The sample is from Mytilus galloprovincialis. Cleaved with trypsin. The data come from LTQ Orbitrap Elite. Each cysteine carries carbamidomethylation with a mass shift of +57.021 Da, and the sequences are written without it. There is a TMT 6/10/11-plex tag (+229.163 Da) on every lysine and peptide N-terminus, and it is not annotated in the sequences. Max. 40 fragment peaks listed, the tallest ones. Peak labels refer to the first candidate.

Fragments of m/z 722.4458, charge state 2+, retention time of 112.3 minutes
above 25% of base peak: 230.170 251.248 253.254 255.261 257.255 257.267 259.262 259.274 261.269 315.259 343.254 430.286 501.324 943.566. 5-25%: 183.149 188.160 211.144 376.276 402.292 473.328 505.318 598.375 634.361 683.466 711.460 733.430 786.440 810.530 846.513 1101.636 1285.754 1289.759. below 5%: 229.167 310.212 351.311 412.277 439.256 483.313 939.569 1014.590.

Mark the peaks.
y1 +K 376.276, y2 +E 505.318, y3 +E 634.361, y4 +V 733.430, y5 +L 846.513, y6 +P 943.566, y8 +SA 1101.636, b1 +L 343.254, b2 +S 430.286, b3 +A 501.324, b4 +P 598.375, b5 +L 711.460, b6 +V 810.530, b7 +E 939.569, b2-18 412.277, b3-18 483.313, a1 315.259, a2 402.292, a3 473.328, a5 683.466, internal PLV 310.212, internal PLVE 439.256, whole tag 230.170

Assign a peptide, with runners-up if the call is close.
LSAPLVEEK, 99%